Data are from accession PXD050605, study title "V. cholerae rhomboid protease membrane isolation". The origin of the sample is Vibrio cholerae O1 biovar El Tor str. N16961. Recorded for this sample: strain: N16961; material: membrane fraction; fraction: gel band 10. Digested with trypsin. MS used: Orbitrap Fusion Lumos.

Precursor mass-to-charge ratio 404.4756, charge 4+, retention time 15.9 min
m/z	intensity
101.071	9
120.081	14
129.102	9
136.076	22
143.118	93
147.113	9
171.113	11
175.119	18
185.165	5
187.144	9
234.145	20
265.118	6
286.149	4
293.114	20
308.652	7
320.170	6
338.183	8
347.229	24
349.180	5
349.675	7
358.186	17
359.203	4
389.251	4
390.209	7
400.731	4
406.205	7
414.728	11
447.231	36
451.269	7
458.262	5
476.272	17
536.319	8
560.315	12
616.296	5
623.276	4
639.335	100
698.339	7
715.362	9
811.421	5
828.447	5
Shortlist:
  QGHGHVVIVQIGSQR (confident, 99%)
Modified residues: none
Formula: C69H115N25O20
Monoisotopic mass: 1613.8750 Da
Explained intensity: 28%
Backbone bonds with an ion: 7 of 14
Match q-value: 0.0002
Peak assignments: 175.119 -> y1; 390.209 -> y3; 447.231 -> y4; 560.315 -> y5; 616.296 -> b6; 308.652 -> b6^2+; 715.362 -> b7; 358.186 -> b7^2+; 828.447 -> b8; 414.728 -> b8^2+; 286.149 -> y2-NH3; 698.339 -> b7-NH3; 349.180 -> b7-H2O^2+; 349.675 -> b7-NH3^2+; 811.421 -> b8-NH3; 101.071 -> a1